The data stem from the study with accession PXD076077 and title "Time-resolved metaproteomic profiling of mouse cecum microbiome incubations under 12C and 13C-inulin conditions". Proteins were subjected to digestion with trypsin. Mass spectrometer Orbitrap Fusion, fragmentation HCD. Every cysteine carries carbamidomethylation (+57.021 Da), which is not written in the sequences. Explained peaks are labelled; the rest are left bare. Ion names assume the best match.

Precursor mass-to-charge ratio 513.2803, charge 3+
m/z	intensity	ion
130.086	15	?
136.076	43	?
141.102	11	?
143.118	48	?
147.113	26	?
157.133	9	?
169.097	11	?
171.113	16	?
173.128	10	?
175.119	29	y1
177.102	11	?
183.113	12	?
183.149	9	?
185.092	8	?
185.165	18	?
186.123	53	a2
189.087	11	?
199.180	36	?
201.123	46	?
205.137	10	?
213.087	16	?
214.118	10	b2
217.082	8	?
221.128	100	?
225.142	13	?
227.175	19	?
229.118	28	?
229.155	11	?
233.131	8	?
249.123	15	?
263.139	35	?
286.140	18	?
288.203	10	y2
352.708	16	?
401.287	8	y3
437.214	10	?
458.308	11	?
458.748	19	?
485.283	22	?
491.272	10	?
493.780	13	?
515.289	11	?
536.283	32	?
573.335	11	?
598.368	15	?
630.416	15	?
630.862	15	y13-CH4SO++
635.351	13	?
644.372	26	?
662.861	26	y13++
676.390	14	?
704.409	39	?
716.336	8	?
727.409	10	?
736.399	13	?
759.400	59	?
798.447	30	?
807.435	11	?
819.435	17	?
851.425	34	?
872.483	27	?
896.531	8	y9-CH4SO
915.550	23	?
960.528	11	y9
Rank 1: NVGLGHGNLGAM(ox)LLR - probable
Precursor error: -0.3 ppm; Bond coverage: 5 of 14; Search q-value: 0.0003; Observed mass: 1536.819 Da; Order not shown by the fragments: N1-V2, G3-H6, G7-M12